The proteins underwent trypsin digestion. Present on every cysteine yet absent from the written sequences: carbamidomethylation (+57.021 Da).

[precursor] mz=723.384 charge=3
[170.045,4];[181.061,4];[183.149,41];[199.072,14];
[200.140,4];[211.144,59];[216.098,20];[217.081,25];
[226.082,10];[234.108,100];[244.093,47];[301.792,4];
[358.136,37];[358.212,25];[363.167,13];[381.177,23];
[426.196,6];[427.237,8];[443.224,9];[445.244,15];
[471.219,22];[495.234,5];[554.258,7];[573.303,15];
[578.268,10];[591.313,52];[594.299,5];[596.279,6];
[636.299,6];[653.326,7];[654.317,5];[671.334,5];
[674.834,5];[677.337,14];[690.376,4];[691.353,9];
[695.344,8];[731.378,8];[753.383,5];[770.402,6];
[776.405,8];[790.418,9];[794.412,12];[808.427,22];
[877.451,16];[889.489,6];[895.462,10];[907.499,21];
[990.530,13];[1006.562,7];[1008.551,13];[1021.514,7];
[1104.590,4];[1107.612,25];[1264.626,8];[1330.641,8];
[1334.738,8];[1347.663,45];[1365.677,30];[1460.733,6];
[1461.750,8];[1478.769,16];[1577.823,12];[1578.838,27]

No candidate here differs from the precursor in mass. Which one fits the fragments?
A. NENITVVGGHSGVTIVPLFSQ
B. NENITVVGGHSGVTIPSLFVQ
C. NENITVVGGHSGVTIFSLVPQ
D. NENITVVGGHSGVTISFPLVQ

A, sequence NENITVVGGHSGVTIVPLFSQ. Compare the matched b and y ions: 14 for A, 10 for B, 10 for C and 10 for D.

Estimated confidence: 99%
Assignments:
* 234.108 = y2
* 381.177 = y3
* 591.313 = y5
* 690.376 = y6
* 244.093 = b2
* 358.136 = b3
* 471.219 = b4
* 671.334 = b6
* 770.402 = b7
* 1021.514 = b10
* 1264.626 = b13
* 1365.677 = b14
* 1478.769 = b15
* 1577.823 = b16
* 217.081 = y2-NH3
* 363.167 = y3-H2O
* 573.303 = y5-H2O
* 691.353 = y14-NH3 2+
* 226.082 = b2-H2O
* 554.258 = b5-H2O
* 653.326 = b6-H2O
* 753.383 = b7-NH3
* 1347.663 = b14-H2O
* 674.834 = b14-NH3 2+
* 216.098 = a2
* 443.224 = a4
* 183.149 = int PL-CO
* 211.144 = int PL
* 358.212 = int PLF
* 445.244 = int PLFS